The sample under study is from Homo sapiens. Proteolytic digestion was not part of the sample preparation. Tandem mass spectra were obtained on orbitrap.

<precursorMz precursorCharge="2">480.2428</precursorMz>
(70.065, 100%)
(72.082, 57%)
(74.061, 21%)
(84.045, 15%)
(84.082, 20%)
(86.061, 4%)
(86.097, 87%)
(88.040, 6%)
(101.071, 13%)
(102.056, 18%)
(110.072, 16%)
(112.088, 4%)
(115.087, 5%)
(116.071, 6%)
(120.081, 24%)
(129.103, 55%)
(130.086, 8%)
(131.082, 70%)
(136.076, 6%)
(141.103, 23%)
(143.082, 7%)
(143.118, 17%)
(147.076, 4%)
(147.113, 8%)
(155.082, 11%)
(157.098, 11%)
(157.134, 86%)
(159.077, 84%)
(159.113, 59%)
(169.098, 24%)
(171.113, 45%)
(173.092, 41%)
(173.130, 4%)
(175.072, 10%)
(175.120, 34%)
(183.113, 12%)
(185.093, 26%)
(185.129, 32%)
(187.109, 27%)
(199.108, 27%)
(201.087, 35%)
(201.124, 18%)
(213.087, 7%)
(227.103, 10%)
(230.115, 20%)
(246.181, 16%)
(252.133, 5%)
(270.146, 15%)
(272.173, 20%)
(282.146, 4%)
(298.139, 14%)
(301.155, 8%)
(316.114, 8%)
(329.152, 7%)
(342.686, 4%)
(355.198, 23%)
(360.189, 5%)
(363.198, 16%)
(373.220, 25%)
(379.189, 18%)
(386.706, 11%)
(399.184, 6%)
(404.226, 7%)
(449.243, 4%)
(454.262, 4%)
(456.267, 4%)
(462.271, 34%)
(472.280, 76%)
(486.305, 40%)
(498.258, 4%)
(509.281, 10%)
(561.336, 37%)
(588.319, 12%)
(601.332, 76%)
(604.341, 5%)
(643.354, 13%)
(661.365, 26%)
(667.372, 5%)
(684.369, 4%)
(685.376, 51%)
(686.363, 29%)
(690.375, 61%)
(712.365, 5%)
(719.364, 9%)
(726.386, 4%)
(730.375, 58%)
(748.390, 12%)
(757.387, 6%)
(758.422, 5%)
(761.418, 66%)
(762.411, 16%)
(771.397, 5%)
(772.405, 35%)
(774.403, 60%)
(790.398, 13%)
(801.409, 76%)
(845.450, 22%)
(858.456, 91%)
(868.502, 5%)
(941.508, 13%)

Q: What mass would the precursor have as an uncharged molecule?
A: 958.471 Da, the result of (m/z minus 1.00728) times 2.

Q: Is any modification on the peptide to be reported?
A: None to report.

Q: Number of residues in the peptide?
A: 9 residues long.

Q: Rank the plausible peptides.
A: SAAEDITPR
Probability correct: 0.99
Could also be: -

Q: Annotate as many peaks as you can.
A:
mz,ion
70.065,Imm-P
74.061,Imm-T
84.045,Imm-E-H2O
86.097,Imm-L/I
88.040,Imm-D
102.056,Imm-E
112.088,Imm-R-NH3
131.082,a(2)+
159.077,b(2)+
175.120,y(1)+
230.115,b(3)+
272.173,y(2)+
316.114,AED internal
373.220,y(3)+
486.305,y(4)+
601.332,y(5)+
712.365,y(6)-H2O+
730.375,y(6)+
801.409,y(7)+

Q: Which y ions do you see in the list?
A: y1, y2, y3, y4, y5, y6 and y7.

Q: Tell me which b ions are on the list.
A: b2 and b3.

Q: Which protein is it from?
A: Protein PAXX (PAXX, Q9BUH6), residues 67 to 75.